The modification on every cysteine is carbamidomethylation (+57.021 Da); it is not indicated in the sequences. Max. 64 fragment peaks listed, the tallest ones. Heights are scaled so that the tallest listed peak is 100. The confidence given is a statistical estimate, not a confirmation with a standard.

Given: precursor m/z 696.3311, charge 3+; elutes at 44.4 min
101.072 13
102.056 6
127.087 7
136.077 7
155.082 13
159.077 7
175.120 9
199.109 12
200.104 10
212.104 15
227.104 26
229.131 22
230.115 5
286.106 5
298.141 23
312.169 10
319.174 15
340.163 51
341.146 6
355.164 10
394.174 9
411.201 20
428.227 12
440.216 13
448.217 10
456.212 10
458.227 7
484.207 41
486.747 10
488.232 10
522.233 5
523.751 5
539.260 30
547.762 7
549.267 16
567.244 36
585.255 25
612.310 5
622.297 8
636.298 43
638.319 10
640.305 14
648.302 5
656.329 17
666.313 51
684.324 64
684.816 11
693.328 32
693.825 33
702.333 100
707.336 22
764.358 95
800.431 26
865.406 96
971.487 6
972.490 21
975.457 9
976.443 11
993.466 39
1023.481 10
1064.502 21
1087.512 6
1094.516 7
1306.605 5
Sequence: PEAGETVPGGQAQTGASTESGR (99%)
Matched intensity: 83%; Bonds covered: 17 of 21; Protein's organism: Homo sapiens; Measured neutral mass: 2085.971 Da; Order not shown by the fragments: P1-E2, G9-Q11, S20-G21
Peak annotations:
175.120 y1 +R
319.174 y3 +SG
448.217 y4 +E
549.267 y5 +T
636.298 y6 +S
707.336 y7 +A
764.358 y8 +G
865.406 y9 +T
993.466 y10 +Q
1064.502 y11 +A
1306.605 y14 +GGQ
702.333 y15^2 +P
227.104 b2 +PE
298.141 b3 +A
355.164 b4 +G
484.207 b5 +E
585.255 b6 +T
684.324 b7 +V
1023.481 b11
1094.516 b12 +A
975.457 y10-18
976.443 y10-17
488.232 y10-18^2
523.751 y11-18^2
693.328 y15-18^2
693.825 y15-17^2
567.244 b6-18
666.313 b7-18
199.109 a2
456.212 a5
656.329 a7
127.087 int PG-28
155.082 int PG
159.077 int TG
200.104 int QA
212.104 int PGG
230.115 int QT
340.163 int PGGQ
411.201 int PGGQA
539.260 int PGGQAQ
101.072 Imm-Q
102.056 Imm-E

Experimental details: Source species: Homo sapiens. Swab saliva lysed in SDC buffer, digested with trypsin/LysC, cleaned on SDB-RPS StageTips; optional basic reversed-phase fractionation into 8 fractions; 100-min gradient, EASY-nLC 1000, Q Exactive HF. Conditions of this sample: material: saliva; clinical group: healthy; fraction: 6. Fragmented by HCD.